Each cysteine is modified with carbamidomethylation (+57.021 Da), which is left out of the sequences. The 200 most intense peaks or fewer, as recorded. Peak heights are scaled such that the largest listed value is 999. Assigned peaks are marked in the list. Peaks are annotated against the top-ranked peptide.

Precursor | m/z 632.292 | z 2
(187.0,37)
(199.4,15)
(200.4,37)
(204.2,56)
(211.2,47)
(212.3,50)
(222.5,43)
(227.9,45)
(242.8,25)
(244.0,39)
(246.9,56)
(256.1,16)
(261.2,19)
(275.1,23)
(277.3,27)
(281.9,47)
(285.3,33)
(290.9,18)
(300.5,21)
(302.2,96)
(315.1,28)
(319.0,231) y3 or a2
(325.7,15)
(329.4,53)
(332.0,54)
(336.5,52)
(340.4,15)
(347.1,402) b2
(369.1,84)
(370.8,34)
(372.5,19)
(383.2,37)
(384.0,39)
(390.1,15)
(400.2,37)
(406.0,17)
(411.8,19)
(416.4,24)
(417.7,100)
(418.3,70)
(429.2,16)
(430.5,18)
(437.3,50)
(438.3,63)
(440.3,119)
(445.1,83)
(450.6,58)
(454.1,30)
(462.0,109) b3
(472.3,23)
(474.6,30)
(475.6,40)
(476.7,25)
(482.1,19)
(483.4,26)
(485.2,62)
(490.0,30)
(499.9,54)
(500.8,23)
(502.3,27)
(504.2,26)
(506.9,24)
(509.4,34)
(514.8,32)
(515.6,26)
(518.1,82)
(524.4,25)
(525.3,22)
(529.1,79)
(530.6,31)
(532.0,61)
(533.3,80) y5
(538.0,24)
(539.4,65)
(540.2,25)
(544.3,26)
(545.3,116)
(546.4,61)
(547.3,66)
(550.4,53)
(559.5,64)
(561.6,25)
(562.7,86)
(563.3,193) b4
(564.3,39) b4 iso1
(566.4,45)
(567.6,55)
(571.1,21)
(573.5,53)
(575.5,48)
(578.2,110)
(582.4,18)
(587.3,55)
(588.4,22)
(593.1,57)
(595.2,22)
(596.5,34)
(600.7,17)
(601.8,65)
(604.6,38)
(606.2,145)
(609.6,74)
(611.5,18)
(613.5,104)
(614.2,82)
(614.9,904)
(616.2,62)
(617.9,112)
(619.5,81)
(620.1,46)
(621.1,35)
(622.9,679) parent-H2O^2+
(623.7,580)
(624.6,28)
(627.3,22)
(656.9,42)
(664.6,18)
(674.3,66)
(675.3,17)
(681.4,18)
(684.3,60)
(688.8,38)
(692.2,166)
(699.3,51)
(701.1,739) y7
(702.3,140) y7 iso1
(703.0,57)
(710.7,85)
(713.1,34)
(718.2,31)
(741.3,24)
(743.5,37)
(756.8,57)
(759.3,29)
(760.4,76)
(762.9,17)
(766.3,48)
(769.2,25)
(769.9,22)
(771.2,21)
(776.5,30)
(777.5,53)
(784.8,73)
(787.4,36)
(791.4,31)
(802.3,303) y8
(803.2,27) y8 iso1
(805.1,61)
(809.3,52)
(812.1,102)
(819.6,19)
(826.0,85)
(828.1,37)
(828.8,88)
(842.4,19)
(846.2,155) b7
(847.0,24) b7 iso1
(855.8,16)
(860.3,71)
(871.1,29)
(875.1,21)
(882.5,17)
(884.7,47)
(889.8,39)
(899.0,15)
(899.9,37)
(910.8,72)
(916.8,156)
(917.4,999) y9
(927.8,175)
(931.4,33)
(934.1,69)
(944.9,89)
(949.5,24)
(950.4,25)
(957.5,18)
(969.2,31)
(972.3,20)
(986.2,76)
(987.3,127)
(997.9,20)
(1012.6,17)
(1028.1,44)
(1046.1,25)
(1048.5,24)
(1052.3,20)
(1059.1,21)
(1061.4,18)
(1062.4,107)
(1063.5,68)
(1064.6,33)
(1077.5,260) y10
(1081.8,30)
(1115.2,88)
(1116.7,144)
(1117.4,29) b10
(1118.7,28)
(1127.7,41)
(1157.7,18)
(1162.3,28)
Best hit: WCDTPADVTAK (0.99)
Modifications: only the fixed ones
Share of listed intensity explained: 31%
Backbone bonds with an ion: 7 of 10
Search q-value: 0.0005
Species: Trichococcus patagoniensis
Precursor neutral mass: 1262.569 Da
Order taken from the database: P5-A6, V8-A10

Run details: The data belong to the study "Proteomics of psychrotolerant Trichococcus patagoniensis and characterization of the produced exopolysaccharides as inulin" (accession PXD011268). The biological source of the sample is Trichococcus patagoniensis. Sample conditions: strain: DSM 18806T; material: cells; treatment: growth at 30 °C; extract: French press lysate, in-gel tryptic digest; fraction: gel slice c. The digest was prepared with trypsin. The instrument in this experiment was LTQ Orbitrap; ions were fragmented by CID. Fragment m/z values are accurate only to about 0.5.